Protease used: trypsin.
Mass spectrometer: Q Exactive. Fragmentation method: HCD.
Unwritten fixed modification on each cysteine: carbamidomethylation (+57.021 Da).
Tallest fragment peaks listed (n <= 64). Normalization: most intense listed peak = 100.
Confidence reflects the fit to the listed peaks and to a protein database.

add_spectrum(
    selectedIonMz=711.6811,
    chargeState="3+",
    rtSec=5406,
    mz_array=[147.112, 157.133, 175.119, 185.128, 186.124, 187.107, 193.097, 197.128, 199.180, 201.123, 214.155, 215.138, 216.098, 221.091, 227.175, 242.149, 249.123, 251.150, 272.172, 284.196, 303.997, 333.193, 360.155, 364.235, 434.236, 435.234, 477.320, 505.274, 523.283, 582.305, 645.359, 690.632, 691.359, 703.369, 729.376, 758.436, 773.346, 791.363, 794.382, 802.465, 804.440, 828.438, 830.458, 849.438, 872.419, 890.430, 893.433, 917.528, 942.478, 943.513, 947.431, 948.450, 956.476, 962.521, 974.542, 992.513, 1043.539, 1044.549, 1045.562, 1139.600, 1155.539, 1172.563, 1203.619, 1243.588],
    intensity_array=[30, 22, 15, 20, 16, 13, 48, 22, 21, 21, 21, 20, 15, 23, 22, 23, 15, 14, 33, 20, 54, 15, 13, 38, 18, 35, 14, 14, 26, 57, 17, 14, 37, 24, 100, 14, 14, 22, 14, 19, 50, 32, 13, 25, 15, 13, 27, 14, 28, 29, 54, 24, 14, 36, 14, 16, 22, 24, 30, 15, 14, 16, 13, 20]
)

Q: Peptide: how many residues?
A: The peptide is 18 residues long.

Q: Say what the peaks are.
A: 175.119 y(1), 214.155 a(2), 242.149 b(2), 272.172 y(2), 435.234 y(3), 582.305 y(4), 729.376 y(5), 773.346 b(7)-H2O, 791.363 b(7), 828.438 y(6), 872.419 b(8)-H2O, 890.430 b(8), 942.478 y(7), 1043.539 y(8), 1044.549 y(8) isotope, 1155.539 y(9)-NH3, 1172.563 y(9), 1243.588 y(10)

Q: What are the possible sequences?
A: QLVTSM[+15.9949]DVAETNVFFYPR
Confidence: firm, 99%